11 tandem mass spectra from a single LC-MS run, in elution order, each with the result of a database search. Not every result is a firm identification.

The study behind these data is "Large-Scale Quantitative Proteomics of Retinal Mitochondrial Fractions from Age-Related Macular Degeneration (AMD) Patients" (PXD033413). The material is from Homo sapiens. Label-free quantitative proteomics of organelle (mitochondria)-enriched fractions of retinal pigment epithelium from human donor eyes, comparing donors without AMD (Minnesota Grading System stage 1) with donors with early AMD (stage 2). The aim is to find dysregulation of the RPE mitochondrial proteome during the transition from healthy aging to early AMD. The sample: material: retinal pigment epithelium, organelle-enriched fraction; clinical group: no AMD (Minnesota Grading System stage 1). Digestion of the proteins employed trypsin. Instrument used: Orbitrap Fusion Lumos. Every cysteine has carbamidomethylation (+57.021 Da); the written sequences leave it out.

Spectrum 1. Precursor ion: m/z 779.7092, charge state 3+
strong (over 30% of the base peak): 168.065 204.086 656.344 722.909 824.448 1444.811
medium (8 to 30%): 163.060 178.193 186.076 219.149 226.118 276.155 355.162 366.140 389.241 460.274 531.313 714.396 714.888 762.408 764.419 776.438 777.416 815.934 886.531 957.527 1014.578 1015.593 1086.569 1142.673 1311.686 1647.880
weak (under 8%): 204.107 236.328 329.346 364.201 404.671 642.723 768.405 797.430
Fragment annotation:
276.155 → y2 +EK
389.241 → y3 +L
460.274 → y4 +A
531.313 → y5 +A
886.531 → y8 +EIL
1014.578 → y9 +Q
1142.673 → y10 +K
168.065 → HexNAc-2H2O
186.076 → HexNAc-H2O
204.086 → HexNAc
366.140 → HexHexNAc
722.909 → Y0++
824.448 → Y1++
1444.811 → Y0
1647.880 → Y1
Interpretation: N(HexNAc2Hex3)STKQEILAALEK
Assignment confidence: fairly confident, 90%
Matched intensity: 65%
Cleavages seen: 7 of 12
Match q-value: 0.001
Protein match: Prosaposin (PSAP, P07602)
Residues: 426-438
Measured neutral mass: 2336.106 Da
Order taken from the database: N1-T3, E6-L8, E12-K13

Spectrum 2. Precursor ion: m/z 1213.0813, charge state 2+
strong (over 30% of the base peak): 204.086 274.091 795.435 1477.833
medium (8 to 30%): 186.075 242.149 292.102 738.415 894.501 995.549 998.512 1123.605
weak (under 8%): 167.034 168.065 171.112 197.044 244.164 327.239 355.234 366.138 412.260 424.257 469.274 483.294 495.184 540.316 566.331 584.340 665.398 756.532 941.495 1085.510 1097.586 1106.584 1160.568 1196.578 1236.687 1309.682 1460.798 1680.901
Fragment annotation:
244.164 → y2 +PK
412.260 → y4 +PA
469.274 → y5 +G
540.316 → y6 +A
738.415 → y8 +PT
795.435 → y9 +G
894.501 → y10 +V
995.549 → y11 +T
1123.605 → y12 +Q
1236.687 → y13 +L
171.112 → b2 +VA
242.149 → b3 +A
355.234 → b4 +L
483.294 → b5 +Q
584.340 → b6 +T
1106.584 → y12-NH3
566.331 → b6-H2O
665.398 → b7-H2O
327.239 → a4
168.065 → HexNAc-2H2O
186.075 → HexNAc-H2O
204.086 → HexNAc
274.091 → NeuAc-H2O
292.102 → NeuAc
366.138 → HexHexNAc
1477.833 → Y0
1680.901 → Y1
Interpretation: VAALQTVGPTAGPAPK plus O-linked sugar of composition HexNAc1Hex1NeuAc2 (+947.323 Da), site not determined
Assignment confidence: fairly confident, 90%
Measured neutral mass: 2424.148 Da

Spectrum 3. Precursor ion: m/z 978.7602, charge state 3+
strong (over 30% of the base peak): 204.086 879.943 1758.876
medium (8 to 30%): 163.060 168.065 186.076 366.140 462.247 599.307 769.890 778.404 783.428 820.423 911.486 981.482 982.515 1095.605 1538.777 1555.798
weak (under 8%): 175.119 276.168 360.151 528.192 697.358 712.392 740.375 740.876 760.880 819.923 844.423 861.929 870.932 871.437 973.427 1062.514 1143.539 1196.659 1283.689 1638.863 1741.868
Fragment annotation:
175.119 → y1 +R
276.168 → y2 +T
462.247 → y3 +W
599.307 → y4 +H
712.392 → y5 +L
783.428 → y6 +A
911.486 → y7 +Q
1095.605 → y9 +LA
1196.659 → y10 +T
1283.689 → y11 +S
360.151 → b4
844.423 → b9
168.065 → HexNAc-2H2O
186.076 → HexNAc-H2O
204.086 → HexNAc
366.140 → HexHexNAc
528.192 → Hex2HexNAc
778.404 → Y0++
879.943 → Y1++
981.482 → Y2++
1062.514 → Y3++
1143.539 → Y4++
1555.798 → Y0
1758.876 → Y1
Interpretation: SAN(HexNAc2Hex6)STLAQALHWTR
Assignment confidence: fairly confident, 90%
Matched intensity: 79%
Cleavages seen: 10 of 13
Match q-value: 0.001
Protein match: Lipase maturation factor 2 (LMF2, Q9BU23)
Residues: 614-627
Measured neutral mass: 2933.259 Da
Order taken from the database: S1-N3, L6-A7

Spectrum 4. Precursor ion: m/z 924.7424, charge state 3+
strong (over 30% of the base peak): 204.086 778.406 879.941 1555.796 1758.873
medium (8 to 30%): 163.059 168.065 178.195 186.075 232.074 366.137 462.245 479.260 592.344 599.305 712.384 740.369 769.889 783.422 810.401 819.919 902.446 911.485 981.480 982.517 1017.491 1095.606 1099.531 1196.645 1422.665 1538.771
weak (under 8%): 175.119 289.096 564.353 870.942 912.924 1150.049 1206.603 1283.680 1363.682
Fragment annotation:
175.119 → y1 +R
462.245 → y3 +WT
599.305 → y4 +H
712.384 → y5 +L
783.422 → y6 +A
911.485 → y7 +Q
982.517 → y8 +A
1095.606 → y9 +L
1196.645 → y10 +T
1283.680 → y11 +S
1363.682 → b13-H2O
168.065 → HexNAc-2H2O
186.075 → HexNAc-H2O
204.086 → HexNAc
366.137 → HexHexNAc
778.406 → Y0++
879.941 → Y1++
981.480 → Y2++
1555.796 → Y0
1758.873 → Y1
Interpretation: SAN(HexNAc2Hex5)STLAQALHWTR
Assignment confidence: fairly confident, 90%
Matched intensity: 68%
Cleavages seen: 10 of 13
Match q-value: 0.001
Protein match: Lipase maturation factor 2 (LMF2, Q9BU23)
Residues: 614-627
Measured neutral mass: 2771.205 Da
Order taken from the database: S1-N3, W12-T13

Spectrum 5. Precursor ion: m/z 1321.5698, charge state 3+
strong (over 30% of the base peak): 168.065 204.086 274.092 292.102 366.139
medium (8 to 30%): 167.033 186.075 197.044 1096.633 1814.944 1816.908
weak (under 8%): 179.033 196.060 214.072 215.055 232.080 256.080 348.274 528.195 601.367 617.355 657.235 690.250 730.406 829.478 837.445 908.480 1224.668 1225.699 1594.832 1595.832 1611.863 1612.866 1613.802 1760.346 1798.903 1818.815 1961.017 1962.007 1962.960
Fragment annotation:
601.367 → y6
730.406 → y7 +E
829.478 → y8 +V
1096.633 → y11 +PGI
168.065 → HexNAc-2H2O
186.075 → HexNAc-H2O
204.086 → HexNAc
274.092 → NeuAc-H2O
292.102 → NeuAc
366.139 → HexHexNAc
528.195 → Hex2HexNAc
657.235 → HexHexNAcNeuAc
1611.863 → Y0
1814.944 → Y1
1961.017 → Y1+Fuc
1612.866 → Y0 M+1
1962.007 → Y1+Fuc M+1
Interpretation: AN(HexNAc4Hex5Fuc1NeuAc2)TTQPGIVEGGQVLK
Assignment confidence: fairly confident, 90%
Matched intensity: 83%
Cleavages seen: 4 of 15
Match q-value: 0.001
Protein match: Integrin alpha-V (ITGAV, P06756)
Residues: 73-88
Measured neutral mass: 3961.688 Da
Order taken from the database: A1-Q5, P6-I8, G11-K16

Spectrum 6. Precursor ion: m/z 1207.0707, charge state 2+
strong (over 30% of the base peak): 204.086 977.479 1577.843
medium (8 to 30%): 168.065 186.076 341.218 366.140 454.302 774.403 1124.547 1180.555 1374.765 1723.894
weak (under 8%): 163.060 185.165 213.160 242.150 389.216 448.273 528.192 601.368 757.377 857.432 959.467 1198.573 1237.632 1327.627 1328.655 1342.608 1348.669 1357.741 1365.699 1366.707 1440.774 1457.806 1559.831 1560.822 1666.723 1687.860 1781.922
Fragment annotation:
448.273 → y4
774.403 → y7 +PND
213.160 → b2 +LV
341.218 → b3 +Q
454.302 → b4 +L
601.368 → b5 +F
757.377 → y7-NH3
185.165 → a2
168.065 → HexNAc-2H2O
186.076 → HexNAc-H2O
204.086 → HexNAc
366.140 → HexHexNAc
528.192 → Hex2HexNAc
1374.765 → Y0
1577.843 → Y1
1723.894 → Y1+Fuc
242.150 → internal QL
389.216 → internal QLF
Interpretation: LVQLFPN(HexNAc2Hex3Fuc1)DTSLK
Assignment confidence: fairly confident, 90%
Matched intensity: 74%
Cleavages seen: 5 of 11
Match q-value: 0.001
Protein match: Aspartyl/asparaginyl beta-hydroxylase (ASPH, Q12797)
Residues: 446-457
Measured neutral mass: 2412.127 Da
Order taken from the database: L1-V2, P6-D8, T9-K12

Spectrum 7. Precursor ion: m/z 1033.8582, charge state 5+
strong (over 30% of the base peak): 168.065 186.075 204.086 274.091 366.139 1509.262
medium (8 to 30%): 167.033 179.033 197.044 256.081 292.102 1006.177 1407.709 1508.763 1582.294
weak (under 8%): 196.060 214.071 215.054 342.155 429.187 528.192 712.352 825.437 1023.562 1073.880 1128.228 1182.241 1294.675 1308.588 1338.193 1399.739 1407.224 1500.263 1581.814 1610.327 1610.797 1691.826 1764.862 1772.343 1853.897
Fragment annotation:
712.352 → y5
825.437 → y6 +L
1023.562 → y8 +VV
342.155 → b3 +FGH
429.187 → b4 +S
168.065 → HexNAc-2H2O
186.075 → HexNAc-H2O
204.086 → HexNAc
274.091 → NeuAc-H2O
292.102 → NeuAc
366.139 → HexHexNAc
528.192 → Hex2HexNAc
1006.177 → Y1+++
1073.880 → Y2+++
1407.224 → Y0++
1508.763 → Y1++
1772.343 → Y4++
1509.262 → Y1++ M+1
Interpretation: FGHSPLVN(HexNAc4Hex5Fuc1NeuAc2)LTGGLSHASDVVLYHQHK with an M+1 precursor
Assignment confidence: fairly confident, 90%
Matched intensity: 77%
Cleavages seen: 5 of 25
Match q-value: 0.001
Protein match: Prolow-density lipoprotein receptor-related protein 1 (LRP1, Q07954)
Residues: 4118-4143
Measured neutral mass: 5164.255 Da (M+1 peak)
Order taken from the database: F1-H3, P5-D18, Y22-K26

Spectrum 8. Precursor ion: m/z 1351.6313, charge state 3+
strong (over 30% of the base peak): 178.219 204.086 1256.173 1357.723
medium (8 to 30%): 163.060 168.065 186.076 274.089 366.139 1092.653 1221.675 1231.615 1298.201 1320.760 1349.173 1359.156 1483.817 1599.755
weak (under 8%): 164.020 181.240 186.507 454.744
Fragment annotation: none made
Interpretation: unassigned
Measured neutral mass: 4051.872 Da

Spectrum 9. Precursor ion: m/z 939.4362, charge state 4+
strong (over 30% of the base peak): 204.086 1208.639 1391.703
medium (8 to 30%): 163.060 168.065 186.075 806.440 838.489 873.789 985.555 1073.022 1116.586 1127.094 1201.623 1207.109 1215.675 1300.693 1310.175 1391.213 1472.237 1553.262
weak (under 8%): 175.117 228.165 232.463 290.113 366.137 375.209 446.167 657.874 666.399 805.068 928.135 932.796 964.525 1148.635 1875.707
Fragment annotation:
175.117 → y1 +R
666.399 → y5
838.489 → y7 +TA
985.555 → y8 +F
1116.586 → y9 +M
1215.675 → y10 +V
168.065 → HexNAc-2H2O
186.075 → HexNAc-H2O
204.086 → HexNAc
366.137 → HexHexNAc
873.789 → Y2+++
1208.639 → Y1++
1310.175 → Y2++
1391.213 → Y3++
1472.237 → Y4++
1553.262 → Y5++
1391.703 → Y3++ M+1
Interpretation: APPRN(HexNAc2Hex7)YSVIVMFTALQLHR with an M+1 precursor
Assignment confidence: fairly confident, 90%
Matched intensity: 64%
Cleavages seen: 6 of 18
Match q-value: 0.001
Protein match: Dolichyl-diphosphooligosaccharide--protein glycosyltransferase subunit MAGT1 (MAGT1, Q9H0U3)
Residues: 67-85
Measured neutral mass: 3753.716 Da (M+1 peak)
Order taken from the database: A1-I9, T13-A14, L15-H18

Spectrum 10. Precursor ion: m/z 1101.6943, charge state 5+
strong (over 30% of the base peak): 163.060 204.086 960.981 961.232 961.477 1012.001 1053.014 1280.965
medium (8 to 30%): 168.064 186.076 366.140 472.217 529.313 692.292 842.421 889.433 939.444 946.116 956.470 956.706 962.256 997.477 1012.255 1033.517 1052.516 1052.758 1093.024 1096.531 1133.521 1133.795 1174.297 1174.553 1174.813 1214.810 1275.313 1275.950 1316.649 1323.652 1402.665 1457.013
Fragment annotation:
529.313 → y4
997.477 → y8
1096.531 → y9 +V
1323.652 → y11 +NI
472.217 → b4
692.292 → b6 +YG
1316.649 → b12
1093.024 → b19-NH3++
168.064 → HexNAc-2H2O
186.076 → HexNAc-H2O
204.086 → HexNAc
366.140 → HexHexNAc
960.981 → Y1++++
1280.965 → Y1+++
1402.665 → Y3+++
961.232 → Y1++++ M+1
961.477 → Y1++++ M+2
Interpretation: RAEDYGPVEVISHWHPN(HexNAc2Hex9)ITINIVDDHTPWVK with an M+2 precursor
Assignment confidence: fairly confident, 90%
Matched intensity: 56%
Cleavages seen: 7 of 30
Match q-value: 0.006
Protein match: Putative lipid scramblase CLPTM1 (CLPTM1, O96005)
Residues: 225-255
Measured neutral mass: 5503.435 Da (M+2 peak)
Order taken from the database: R1-D4, Y5-G6, P7-S12, H13-I20, N21-I22, D24-T27, P28-K31

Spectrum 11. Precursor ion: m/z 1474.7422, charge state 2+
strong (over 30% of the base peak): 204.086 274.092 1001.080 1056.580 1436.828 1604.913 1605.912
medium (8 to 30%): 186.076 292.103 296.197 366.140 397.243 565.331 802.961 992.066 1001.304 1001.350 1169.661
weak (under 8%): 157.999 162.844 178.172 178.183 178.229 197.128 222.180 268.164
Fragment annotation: none made
Interpretation: no reliable match
Measured neutral mass: 2947.470 Da